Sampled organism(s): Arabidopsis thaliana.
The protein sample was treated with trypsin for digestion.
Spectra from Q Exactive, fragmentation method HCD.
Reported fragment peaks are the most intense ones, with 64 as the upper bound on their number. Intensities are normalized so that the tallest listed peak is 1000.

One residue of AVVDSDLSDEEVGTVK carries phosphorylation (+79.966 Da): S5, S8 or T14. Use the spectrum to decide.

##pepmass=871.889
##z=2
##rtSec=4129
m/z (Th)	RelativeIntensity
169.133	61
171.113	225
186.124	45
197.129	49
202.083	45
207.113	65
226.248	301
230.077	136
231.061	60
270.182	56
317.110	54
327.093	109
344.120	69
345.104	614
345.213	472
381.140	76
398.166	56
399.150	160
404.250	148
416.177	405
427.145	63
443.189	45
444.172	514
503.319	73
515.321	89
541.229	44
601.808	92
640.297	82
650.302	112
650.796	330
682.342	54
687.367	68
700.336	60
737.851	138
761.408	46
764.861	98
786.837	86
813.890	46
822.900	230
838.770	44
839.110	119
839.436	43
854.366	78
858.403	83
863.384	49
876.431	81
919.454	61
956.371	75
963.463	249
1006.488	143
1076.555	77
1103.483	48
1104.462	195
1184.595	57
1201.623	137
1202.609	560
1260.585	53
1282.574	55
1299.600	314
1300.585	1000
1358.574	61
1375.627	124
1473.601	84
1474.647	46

AVVDS(+79.97)DLSDEEVGTVK, with S5 as the site. Agreement with y9 at 963.463 and y10 at 1076.555 is found for S5 but not for S8. The observation of y4 at 404.250, y8 at 876.431 and y9 at 963.463 is consistent with S5 and inconsistent with T14.

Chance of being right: 99%
Assignments: 171.113 [b2]; 270.182 [b3]; 404.250 [y4]; 503.319 [y5]; 682.342 [b7-H3PO4]; 737.851 [y14-H3PO4++]; 761.408 [y7]; 786.837 [y14++]; 822.900 [precursor-H3PO4++]; 863.384 [precursor-NH3++]; 876.431 [y8]; 963.463 [y9]; 1076.555 [y10]; 1260.585 [y12-H3PO4]; 1358.574 [y12]; 1375.627 [y13-H3PO4]; 1473.601 [y13]